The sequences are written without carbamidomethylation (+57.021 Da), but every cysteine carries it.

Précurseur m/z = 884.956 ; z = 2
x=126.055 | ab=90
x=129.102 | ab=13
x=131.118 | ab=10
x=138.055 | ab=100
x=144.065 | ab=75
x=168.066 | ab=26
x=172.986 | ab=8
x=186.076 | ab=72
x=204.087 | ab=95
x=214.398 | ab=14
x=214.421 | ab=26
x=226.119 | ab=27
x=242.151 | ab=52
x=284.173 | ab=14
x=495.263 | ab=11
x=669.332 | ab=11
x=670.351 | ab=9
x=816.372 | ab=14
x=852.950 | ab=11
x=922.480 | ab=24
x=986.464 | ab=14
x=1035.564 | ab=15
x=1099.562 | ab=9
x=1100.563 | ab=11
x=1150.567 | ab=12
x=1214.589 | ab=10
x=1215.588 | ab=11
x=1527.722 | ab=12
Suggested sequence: IQANKDLGIM(ox)SSPNHK (0.99)
Formula: C74H125N23O25S | Share of listed intensity explained: 28% | Bonds covered: 8 of 15 | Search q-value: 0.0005 | Protein match: Uncharacterized protein (DPMN_117771, A0A9D4JPL9) | Location: 651-666 | Observed mass: 1767.897 Da
Annotation:
m/z 242.151: b2
m/z 922.480: y9-64
m/z 1035.564: y10-64
m/z 986.464: y9
m/z 284.173: y2
m/z 816.372: y7
m/z 129.102: y1-18
m/z 1100.563: b10
m/z 495.263: y4
m/z 1215.588: y11 iso1
m/z 669.332: y6
m/z 1214.589: y11
m/z 670.351: b6
m/z 1099.562: y10

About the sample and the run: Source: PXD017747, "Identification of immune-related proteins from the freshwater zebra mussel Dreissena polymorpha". The specimen is from Dreissena polymorpha. Proteins were digested with trypsin. Spectrometer: Q Exactive HF.